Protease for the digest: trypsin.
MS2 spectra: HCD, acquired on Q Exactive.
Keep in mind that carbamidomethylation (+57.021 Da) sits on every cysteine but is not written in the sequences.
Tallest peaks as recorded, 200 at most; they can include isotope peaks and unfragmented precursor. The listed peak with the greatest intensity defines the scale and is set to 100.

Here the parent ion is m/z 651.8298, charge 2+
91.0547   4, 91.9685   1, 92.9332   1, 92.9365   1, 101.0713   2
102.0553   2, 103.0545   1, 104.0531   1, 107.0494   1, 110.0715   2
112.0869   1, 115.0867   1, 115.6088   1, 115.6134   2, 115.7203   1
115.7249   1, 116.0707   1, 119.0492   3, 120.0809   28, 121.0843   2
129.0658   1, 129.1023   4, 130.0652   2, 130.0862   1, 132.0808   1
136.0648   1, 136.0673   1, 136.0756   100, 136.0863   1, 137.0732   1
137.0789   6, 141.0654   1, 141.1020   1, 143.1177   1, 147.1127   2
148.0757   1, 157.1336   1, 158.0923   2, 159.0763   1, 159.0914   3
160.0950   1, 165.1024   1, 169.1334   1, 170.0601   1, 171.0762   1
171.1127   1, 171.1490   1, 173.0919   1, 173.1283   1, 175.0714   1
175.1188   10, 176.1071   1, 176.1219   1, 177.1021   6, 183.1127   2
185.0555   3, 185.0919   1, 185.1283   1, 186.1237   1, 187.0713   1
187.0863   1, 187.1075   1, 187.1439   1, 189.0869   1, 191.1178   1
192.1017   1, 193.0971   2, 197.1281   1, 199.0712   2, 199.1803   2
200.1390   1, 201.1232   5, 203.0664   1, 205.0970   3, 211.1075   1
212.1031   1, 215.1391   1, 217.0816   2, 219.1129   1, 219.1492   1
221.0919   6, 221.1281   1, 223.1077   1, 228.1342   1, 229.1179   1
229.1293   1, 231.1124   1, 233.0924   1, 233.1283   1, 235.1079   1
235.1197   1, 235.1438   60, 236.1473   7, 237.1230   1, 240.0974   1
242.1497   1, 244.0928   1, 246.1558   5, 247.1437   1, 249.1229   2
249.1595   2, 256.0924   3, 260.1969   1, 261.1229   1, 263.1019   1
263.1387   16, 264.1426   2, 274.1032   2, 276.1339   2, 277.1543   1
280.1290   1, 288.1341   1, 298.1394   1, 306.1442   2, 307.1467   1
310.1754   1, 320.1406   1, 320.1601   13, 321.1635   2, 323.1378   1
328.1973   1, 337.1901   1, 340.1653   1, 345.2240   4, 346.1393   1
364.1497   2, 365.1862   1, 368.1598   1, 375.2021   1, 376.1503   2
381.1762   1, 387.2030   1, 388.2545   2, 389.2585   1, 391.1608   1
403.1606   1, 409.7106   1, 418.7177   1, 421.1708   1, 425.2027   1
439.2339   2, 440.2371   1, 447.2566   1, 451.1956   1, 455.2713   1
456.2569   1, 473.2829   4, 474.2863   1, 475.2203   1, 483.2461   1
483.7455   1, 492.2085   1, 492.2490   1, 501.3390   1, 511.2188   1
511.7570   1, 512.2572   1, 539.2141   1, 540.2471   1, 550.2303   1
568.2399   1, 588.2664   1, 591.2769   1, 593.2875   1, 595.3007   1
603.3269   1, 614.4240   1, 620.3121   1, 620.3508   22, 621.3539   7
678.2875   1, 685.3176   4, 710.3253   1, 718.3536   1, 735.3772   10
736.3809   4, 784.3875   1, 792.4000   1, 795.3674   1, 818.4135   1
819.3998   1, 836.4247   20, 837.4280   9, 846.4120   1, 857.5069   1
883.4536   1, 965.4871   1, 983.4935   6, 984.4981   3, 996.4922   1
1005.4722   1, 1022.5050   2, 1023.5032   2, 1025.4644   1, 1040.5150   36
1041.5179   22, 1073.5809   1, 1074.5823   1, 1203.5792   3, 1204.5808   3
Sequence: VYGFTDFQVAR
ID confidence: secure
PTMs: none | Error: +3.5 ppm | Intensity explained: 80% | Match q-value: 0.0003 | Stretches of unproven order: none
Labelled peaks: 175.1188 -> y1 +R, 246.1558 -> y2 +A, 345.2240 -> y3 +V, 473.2829 -> y4 +Q, 620.3508 -> y5 +F, 735.3772 -> y6 +D, 836.4247 -> y7 +T, 418.7177 -> y7^2, 983.4935 -> y8 +F, 492.2490 -> y8^2, 1040.5150 -> y9 +G, 1203.5792 -> y10 +Y, 263.1387 -> b2 +VY, 320.1601 -> b3 +G, 158.0923 -> y1-NH3, 229.1293 -> y2-NH3, 328.1973 -> y3-NH3, 455.2713 -> y4-H2O, 456.2569 -> y4-NH3, 603.3269 -> y5-NH3, 718.3536 -> y6-NH3, 818.4135 -> y7-H2O, 819.3998 -> y7-NH3, 409.7106 -> y7-H2O^2, 965.4871 -> y8-H2O, 483.2461 -> y8-H2O^2, 1022.5050 -> y9-H2O, 511.7570 -> y9-H2O^2, 593.2875 -> y10-H2O^2, 235.1438 -> a2, 143.1177 -> internal VA-CO, 171.1127 -> internal VA, 177.1021 -> internal GF-CO, 189.0869 -> internal TD-CO, 193.0971 -> internal YG-CO, 199.0712 -> internal TD-H2O, 200.1390 -> internal QV-CO, 205.0970 -> internal GF, 217.0816 -> internal TD, 221.0919 -> internal YG, 221.1281 -> internal FT-CO, 228.1342 -> internal QV, 231.1124 -> internal FT-H2O, 235.1079 -> internal DF-CO, 249.1229 -> internal FT, 263.1019 -> internal DF, 276.1339 -> internal FQ, 288.1341 -> internal GFT-H2O, 306.1442 -> internal GFT, 346.1393 -> internal FTD-H2O, 364.1497 -> internal FTD, 368.1598 -> internal YGF, 375.2021 -> internal FQV, 391.1608 -> internal DFQ, 421.1708 -> internal GFTD, 492.2085 -> internal TDFQ, 511.2188 -> internal FTDF, 101.0713 -> Q immonium, 112.0869 -> R-NH3 immonium, 120.0809 -> F immonium, 136.0756 -> Y immonium, 121.0843 -> F immonium+i, 137.0789 -> Y immonium+i, 176.1219 -> y1+i, 236.1473 -> a2+i, 264.1426 -> b2+i, 307.1467 -> internal GFT+i, 321.1635 -> b3+i, 474.2863 -> y4+i, 483.7455 -> y8-H2O^2+i, 512.2572 -> y9-H2O^2+i, 621.3539 -> y5+i, 736.3809 -> y6+i, 837.4280 -> y7+i, 984.4981 -> y8+i, 1023.5032 -> y9-H2O+i, 1041.5179 -> y9+i, 1204.5808 -> y10+i